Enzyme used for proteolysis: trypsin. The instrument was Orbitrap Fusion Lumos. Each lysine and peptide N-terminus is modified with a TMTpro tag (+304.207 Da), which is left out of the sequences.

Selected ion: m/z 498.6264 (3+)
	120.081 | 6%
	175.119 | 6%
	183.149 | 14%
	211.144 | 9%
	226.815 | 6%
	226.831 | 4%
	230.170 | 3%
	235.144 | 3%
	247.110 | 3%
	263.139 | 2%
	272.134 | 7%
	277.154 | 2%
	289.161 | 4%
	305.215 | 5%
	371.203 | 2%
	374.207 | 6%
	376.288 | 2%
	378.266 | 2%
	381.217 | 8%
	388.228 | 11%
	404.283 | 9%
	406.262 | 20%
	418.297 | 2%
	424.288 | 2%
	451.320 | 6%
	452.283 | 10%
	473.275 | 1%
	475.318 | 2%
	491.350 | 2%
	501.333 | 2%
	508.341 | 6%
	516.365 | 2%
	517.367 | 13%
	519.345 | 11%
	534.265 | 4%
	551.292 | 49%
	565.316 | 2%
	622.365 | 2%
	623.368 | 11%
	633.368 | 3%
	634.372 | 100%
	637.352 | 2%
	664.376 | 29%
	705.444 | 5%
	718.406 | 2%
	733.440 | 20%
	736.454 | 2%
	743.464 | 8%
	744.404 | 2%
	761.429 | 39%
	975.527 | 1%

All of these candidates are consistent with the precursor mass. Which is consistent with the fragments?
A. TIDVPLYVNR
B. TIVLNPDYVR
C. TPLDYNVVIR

A
Ion types: b and y; matched: 12 for A, 4 for B and 2 for C.

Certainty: firm
Ions assigned:
* 175.119 = y(1)
* 289.161 = y(2)
* 388.228 = y(3)
* 551.292 = y(4)
* 664.376 = y(5)
* 761.429 = y(6)
* 381.217 = y(6)++
* 975.527 = y(8)
* 406.262 = b(1)
* 519.345 = b(2)
* 634.372 = b(3)
* 733.440 = b(4)
* 272.134 = y(2)-NH3
* 371.203 = y(3)-NH3
* 534.265 = y(4)-NH3
* 744.404 = y(6)-NH3
* 501.333 = b(2)-H2O
* 378.266 = a(1)
* 491.350 = a(2)
* 705.444 = a(4)
* 183.149 = PL-CO internal
* 211.144 = PL internal
* 235.144 = YV-CO internal
* 263.139 = YV internal
* 277.154 = LY internal
* 374.207 = PLY internal
* 473.275 = VPLY internal
* 305.215 = whole tag